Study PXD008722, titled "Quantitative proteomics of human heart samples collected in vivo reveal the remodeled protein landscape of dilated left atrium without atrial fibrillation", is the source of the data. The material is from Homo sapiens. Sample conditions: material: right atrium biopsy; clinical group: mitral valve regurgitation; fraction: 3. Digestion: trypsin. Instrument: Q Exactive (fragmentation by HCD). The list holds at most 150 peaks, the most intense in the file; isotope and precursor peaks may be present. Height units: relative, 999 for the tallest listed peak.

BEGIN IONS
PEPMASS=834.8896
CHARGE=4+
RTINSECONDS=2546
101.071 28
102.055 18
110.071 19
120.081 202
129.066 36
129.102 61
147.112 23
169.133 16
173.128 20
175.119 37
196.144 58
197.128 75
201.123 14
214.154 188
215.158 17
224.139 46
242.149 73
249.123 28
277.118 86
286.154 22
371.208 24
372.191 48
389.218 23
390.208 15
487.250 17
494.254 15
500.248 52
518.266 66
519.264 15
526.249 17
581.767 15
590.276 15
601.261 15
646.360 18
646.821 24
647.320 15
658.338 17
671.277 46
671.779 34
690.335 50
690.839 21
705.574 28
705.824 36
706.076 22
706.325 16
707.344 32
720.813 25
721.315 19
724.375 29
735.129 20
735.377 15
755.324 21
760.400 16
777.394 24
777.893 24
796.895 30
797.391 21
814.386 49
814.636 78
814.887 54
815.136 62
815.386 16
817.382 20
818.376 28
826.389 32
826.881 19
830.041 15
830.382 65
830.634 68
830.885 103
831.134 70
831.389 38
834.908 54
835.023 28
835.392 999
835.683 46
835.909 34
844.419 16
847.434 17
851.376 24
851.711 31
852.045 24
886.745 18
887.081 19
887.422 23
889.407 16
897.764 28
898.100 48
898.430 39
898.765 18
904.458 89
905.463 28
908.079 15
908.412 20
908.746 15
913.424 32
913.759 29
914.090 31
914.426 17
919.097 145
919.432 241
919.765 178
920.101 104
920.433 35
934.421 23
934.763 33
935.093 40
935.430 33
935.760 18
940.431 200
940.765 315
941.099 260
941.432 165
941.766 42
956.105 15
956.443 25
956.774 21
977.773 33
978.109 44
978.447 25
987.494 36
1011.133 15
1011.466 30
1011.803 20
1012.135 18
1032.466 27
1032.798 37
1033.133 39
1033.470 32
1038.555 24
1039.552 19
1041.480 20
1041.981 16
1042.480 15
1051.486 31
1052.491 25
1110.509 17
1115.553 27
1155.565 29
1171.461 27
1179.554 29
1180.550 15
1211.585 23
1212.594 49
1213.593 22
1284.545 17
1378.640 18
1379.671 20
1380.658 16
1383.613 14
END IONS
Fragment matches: [(101.07, "a(1)+"), (102.06, "immonium E"), (110.07, "immonium H"), (120.08, "immonium F"), (129.07, "int GA"), (173.13, "int SL-CO"), (175.12, "y(1)+"), (201.12, "int SL"), (214.15, "a(2)+"), (215.16, "a(2)+ iso1"), (224.14, "b(2)-H2O+"), (242.15, "b(2)+"), (249.12, "int FE-CO"), (277.12, "int FE"), (286.15, "y(2)-NH3+"), (371.21, "b(3)-H2O+"), (372.19, "b(3)-NH3+"), (389.22, "b(3)+"), (390.21, "y(3)+"), (487.25, "int IFEP"), (494.25, "y(10)-CH4SO++"), (500.25, "b(4)-H2O+"), (518.27, "b(4)+"), (526.25, "y(10)++"), (581.77, "y(11)-NH3++"), (590.28, "y(11)++"), (601.26, "int PGLGM(+15.99)E"), (646.36, "y(6)+"), (646.82, "y(12)++"), (647.32, "y(12)++ iso1"), (658.34, "y(13)-CH4SO++"), (690.34, "y(13)++"), (690.84, "y(13)++ iso1"), (760.40, "y(7)+"), (796.90, "y(15)++"), (797.39, "y(15)++ iso1"), (830.38, "prec-H2O++++"), (830.63, "prec-NH3++++"), (830.89, "prec-NH3++++ iso1"), (831.13, "prec-NH3++++ iso2"), (831.39, "prec-NH3++++ iso3"), (844.42, "y(16)-H2O++"), (847.43, "y(8)+"), (851.38, "y(23)+++"), (851.71, "y(23)+++ iso1"), (852.05, "y(23)+++ iso2"), (904.46, "y(9)+"), (905.46, "y(9)+ iso1"), (908.08, "y(25)+++"), (908.41, "y(25)+++ iso1"), (908.75, "y(25)+++ iso2"), (940.43, "b(25)+++"), (940.77, "b(25)+++ iso1"), (941.10, "b(25)+++ iso2"), (941.43, "b(25)+++ iso3"), (987.49, "y(10)-CH4SO+"), (1032.47, "y(28)+++"), (1032.80, "y(28)+++ iso1"), (1033.13, "y(28)+++ iso2"), (1033.47, "y(28)+++ iso3"), (1041.48, "y(19)++"), (1041.98, "y(19)++ iso1"), (1042.48, "y(19)++ iso2"), (1051.49, "y(10)+"), (1052.49, "y(10)+ iso1"), (1115.55, "y(11)-CH4SO+"), (1179.55, "y(11)+"), (1180.55, "y(11)+ iso1"), (1379.67, "y(13)+")]
Assignment: QIFEPGLGM(+15.99)EHC(+57.02)DTLNVSLQM(+15.99)GSNKGASQR
Match probability: 0.98
Next best: n/a
PTMs: oxidation on M9, carbamidomethylation on C12 and oxidation on M21; Share of listed intensity explained: 46%; Backbone bonds with an ion: 18 of 29; Neutral mass: 3335.529 Da